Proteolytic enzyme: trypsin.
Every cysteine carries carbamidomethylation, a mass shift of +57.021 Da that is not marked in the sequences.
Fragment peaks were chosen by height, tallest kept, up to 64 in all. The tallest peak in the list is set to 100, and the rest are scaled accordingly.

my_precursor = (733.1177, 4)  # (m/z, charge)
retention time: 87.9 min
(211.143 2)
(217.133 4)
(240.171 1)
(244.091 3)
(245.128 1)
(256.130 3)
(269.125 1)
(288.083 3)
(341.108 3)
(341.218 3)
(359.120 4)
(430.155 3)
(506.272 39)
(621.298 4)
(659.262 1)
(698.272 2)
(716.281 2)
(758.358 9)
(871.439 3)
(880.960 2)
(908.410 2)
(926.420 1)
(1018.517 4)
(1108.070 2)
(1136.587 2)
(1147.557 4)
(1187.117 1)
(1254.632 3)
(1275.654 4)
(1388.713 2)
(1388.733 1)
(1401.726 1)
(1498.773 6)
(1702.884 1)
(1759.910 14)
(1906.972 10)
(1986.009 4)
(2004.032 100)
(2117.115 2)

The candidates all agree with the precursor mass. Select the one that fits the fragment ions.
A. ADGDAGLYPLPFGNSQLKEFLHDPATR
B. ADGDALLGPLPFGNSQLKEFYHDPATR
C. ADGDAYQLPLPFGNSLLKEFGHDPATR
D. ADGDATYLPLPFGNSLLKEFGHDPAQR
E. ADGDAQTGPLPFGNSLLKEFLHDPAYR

Answer E: ADGDAQTGPLPFGNSLLKEFLHDPAYR. b and y ions matched in the spectrum: 3 for A, 3 for B, 3 for C, 3 for D and 19 for E.

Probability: 99%
Peak annotations:
- 211.143: int. PL
- 244.091: b_3
- 245.128: y_4-NH3++
- 256.130: int. TGP
- 288.083: int. DGD
- 341.108: b_4-H2O
- 359.120: b_4
- 430.155: b_5
- 506.272: y_4
- 621.298: y_5
- 659.262: b_7
- 698.272: b_8-H2O
- 716.281: b_8
- 758.358: y_6
- 871.439: y_7
- 908.410: b_10-H2O
- 926.420: b_10
- 1018.517: y_8
- 1147.557: y_9
- 1275.654: y_10
- 1388.733: y_11
- 1702.884: y_14
- 1759.910: y_15
- 1906.972: y_16
- 1986.009: y_17-H2O
- 2004.032: y_17
- 2117.115: y_18